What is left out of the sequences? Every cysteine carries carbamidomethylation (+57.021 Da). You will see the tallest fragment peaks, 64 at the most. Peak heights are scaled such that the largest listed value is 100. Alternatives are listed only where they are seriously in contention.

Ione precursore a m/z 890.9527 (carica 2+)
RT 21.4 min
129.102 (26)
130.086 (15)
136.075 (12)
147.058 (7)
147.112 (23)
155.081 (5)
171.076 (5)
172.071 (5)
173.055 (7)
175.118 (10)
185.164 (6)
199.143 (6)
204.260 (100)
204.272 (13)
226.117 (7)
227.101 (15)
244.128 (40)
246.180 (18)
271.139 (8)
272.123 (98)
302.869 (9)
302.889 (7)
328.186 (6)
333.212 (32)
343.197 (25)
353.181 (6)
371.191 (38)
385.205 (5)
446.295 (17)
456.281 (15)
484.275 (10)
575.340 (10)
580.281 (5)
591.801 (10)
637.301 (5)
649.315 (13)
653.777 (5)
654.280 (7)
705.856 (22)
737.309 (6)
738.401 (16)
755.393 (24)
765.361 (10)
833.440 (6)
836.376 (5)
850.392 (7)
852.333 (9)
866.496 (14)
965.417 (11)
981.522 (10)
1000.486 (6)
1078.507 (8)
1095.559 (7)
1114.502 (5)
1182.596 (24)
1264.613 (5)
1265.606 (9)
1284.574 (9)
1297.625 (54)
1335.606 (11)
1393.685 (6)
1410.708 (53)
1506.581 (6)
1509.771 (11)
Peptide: N[Deamidated]GVVLDSNDKYEISVK
Match confidence: 98%
Modifications: deamidation on N1
Chemical formula: C77H125N19O29
Mass error: +1.0 ppm
Share of listed intensity explained: 68%
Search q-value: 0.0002
Precursor neutral mass: 1779.891 Da
Residues the ladder does not order: none
Identified fragments: 272.12 b3; 1297.63 y11; 1410.71 y12; 244.13 a3; 371.19 b4; 333.21 y3; 129.10 y1-H2O; 343.20 a4; 755.39 y13 2+; 1182.60 y10; 147.11 y1; 705.86 y12 2+; 246.18 y2; 446.30 y4; 738.40 y6; 130.09 y1-NH3; 456.28 a5; 866.50 y7; 649.32 y11 2+; 136.08 imm Y; 1509.77 y13; 1335.61 b12; 591.80 y10 2+; 484.28 b5; 981.52 y8; 575.34 y5; 1095.56 y9; 173.06 b2; 328.19 VLD internal; 833.44 y15 2+; 353.18 b4-H2O; 199.14 VV internal; 1393.69 y12-NH3

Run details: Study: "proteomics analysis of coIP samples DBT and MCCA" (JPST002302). Sample source (organism): Mus musculus. Digestion protease: trypsin. Fragment spectra were generated by HCD and measured on Q Exactive.